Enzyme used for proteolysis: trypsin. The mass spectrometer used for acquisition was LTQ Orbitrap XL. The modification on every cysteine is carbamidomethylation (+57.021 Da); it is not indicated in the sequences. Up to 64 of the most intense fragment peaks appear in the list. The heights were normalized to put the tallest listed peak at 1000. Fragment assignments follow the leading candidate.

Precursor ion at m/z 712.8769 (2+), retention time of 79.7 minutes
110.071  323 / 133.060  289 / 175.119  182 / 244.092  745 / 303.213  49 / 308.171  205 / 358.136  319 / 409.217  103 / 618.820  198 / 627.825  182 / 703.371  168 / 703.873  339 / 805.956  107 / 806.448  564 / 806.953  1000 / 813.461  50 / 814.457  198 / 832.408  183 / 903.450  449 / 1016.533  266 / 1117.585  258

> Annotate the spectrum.
175.119: y1, 703.371: y7, 832.408: y8, 903.450: y9, 1016.533: y10, 1117.585: y11, 627.825: y12++, 308.171: b3, 409.217: b4, 618.820: y12-H2O++, 703.873: prec-H2O++, 110.071: immonium H

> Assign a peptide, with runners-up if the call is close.
LGHTLAEGAEAVTR, 0.99